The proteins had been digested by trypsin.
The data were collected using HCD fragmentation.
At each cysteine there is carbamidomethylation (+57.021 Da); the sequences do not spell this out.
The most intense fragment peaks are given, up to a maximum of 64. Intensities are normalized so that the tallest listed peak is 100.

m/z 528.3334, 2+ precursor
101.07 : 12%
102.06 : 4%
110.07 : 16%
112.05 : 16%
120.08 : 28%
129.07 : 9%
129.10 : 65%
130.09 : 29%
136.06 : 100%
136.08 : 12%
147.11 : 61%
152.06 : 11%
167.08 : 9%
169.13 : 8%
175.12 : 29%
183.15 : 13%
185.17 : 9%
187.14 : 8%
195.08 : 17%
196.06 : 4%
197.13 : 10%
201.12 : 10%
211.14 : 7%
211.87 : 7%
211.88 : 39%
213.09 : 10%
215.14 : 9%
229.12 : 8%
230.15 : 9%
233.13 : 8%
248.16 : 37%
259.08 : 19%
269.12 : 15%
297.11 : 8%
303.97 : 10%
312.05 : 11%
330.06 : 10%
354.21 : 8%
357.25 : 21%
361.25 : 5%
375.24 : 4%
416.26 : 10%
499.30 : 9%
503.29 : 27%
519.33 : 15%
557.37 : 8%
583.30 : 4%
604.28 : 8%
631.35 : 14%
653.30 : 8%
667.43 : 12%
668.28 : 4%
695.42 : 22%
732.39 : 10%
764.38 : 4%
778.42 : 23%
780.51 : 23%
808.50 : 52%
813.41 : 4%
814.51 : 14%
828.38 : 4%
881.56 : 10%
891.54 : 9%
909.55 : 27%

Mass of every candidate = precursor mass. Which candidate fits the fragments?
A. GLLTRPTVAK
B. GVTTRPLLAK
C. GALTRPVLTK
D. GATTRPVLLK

GALTRPVLTK, candidate C.

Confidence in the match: near certain
Peak annotations: {"y1-H2O": 129.10, "y1": 147.11, "b8": 808.50, "y2": 248.16, "y1-NH3": 130.09, "b9": 909.55, "a8": 780.51, "b7": 695.42, "prec-H2O^2": 519.33, "y7": 814.51, "a2": 101.07, "a7": 667.43, "a9": 881.56, "b5": 499.30, "b2": 129.07, "b9-H2O": 891.54, "y2-H2O": 230.15, "y5": 557.37, "y3": 361.25}